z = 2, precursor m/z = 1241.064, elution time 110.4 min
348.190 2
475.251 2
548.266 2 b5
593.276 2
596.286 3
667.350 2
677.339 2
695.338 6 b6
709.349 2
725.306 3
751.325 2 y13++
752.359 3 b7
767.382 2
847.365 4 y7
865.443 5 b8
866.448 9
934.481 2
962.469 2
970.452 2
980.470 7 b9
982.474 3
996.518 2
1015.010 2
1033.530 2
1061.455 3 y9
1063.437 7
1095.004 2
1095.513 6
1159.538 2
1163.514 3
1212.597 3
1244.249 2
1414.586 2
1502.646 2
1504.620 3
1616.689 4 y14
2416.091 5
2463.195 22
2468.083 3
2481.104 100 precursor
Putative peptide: GVVEYFGLDPEDVDVM[+15.9949]M[+15.9949]GTFTK
Certainty: fairly confident, 90%
PTMs: oxidation on M16 and oxidation on M17
Formula: C110H165N23O38S2
Theoretical neutral mass: 2480.1127 Da
Explained intensity: 57%
Backbone bonds with an ion: 7 of 21
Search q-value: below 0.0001

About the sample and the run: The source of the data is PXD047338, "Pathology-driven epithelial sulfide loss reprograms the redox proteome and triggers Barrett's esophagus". The sample originates from Homo sapiens. Recorded for this sample: material: esophageal biopsy. The proteins had been digested by trypsin. Mass spectrometer: timsTOF Pro 2.